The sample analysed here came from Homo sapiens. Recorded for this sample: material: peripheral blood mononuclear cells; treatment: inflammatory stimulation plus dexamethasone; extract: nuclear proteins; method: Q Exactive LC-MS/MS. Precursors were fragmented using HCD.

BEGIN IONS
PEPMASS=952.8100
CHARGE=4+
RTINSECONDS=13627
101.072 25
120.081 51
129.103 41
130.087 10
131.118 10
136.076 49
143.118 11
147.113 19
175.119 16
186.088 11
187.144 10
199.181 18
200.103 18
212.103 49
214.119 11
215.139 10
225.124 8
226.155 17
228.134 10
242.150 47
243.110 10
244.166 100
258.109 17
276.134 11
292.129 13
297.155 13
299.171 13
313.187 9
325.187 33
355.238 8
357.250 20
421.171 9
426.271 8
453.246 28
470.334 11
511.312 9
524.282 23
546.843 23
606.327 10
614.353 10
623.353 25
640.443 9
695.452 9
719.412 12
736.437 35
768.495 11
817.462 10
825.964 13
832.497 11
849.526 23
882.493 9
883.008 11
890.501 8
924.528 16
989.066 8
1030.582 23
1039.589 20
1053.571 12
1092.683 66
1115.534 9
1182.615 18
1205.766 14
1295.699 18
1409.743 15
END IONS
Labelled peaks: 244.166 (y2); 1092.683 (y10); 212.103 (int(PN)); 242.150 (b2); 129.103 (y1-H2O); 325.187 (int(LPN)); 453.246 (int(PNIQ)); 623.353 (int(PNIQAV)); 101.072 (immonium Q); 1030.582 (b19-H2O(2+)); 524.282 (int(PNIQA)); 546.843 (y10(2+)); 1039.589 (b19(2+)); 357.250 (y3); 147.113 (y1); 200.103 (int(AQ)); 1182.615 (b10); 1295.699 (b11); 226.155 (y2-H2O); 924.528 (b8); 1409.743 (b12); 1205.766 (y11); 825.964 (b14(2+)); 299.171 (int(QAV)); 1053.571 (b9); 214.119 (int(GGV)); 186.088 (int(QG)); 768.495 (y7); 470.334 (y4); 187.144 (int(TI-CO)); 215.139 (int(TI)); 130.087 (y1-NH3); 228.134 (int(LN)); 243.110 (int(QGG)); 640.443 (y6); 313.187 (int(QLA)); 695.452 (b6); 355.238 (b3); 989.066 (b18(2+)); 225.124 (b2-NH3); 426.271 (b4)
Putative peptide: LQLAIRNDEELNKLLGGVTIAQGGVLPNIQAVLLPK
Est. probability: 99%
Next best: -
Intensity explained: 69%
Precursor neutral mass: 3807.211 Da
Residues the ladder does not order: L1-Q2, I5-R6, N7-D8, K13-L14, L15-V18, I20-V25, P27-I29, A31-V32